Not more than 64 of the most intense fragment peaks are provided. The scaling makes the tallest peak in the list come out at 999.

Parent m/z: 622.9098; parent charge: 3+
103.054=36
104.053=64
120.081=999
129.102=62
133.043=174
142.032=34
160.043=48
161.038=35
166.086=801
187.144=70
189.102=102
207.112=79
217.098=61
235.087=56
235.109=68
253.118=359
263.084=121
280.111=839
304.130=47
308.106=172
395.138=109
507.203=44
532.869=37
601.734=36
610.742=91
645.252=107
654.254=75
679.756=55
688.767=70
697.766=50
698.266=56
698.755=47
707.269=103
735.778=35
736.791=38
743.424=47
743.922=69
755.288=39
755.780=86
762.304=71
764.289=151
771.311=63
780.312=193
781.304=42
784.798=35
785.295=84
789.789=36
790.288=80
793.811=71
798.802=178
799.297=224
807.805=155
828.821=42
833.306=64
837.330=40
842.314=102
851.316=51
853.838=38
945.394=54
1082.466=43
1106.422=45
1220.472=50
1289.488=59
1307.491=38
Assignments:
ion	m/z
y1	166.086
y2	253.118
y10	1082.466
y14^2	736.791
y15^2	780.312
y16^2	853.838
b2	308.106
b3	395.138
b12^2	707.269
b13^2	735.778
b14^2	764.289
b15^2	807.805
b16^2	851.316
y2-18	235.109
y15-18^2	771.311
b12-18^2	698.266
b12-17^2	698.755
b14-18^2	755.288
b14-17^2	755.780
b15-18^2	798.802
b15-17^2	799.297
b16-18^2	842.314
a1	133.043
a2	280.111
immonium M	104.053
immonium F	120.081
Sequence: C[Carbamidomethyl]FSGMSDHRYGDGGSSF
Confidence: 99%
Error: -1.2 ppm | Backbone bonds with an ion: 9 of 16 | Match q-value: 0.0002 | Measured neutral mass: 1865.708 Da

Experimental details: organism=Homo sapiens. Sample conditions: material: prefrontal cortex, sarkosyl-insoluble filament extract; clinical group: FTLD-TDP type C; extract: sarkosyl-insoluble, chymotrypsin digest; fraction: 3. Enzyme used for proteolysis: chymotrypsin. Spectra from Q Exactive Plus, fragmentation method HCD.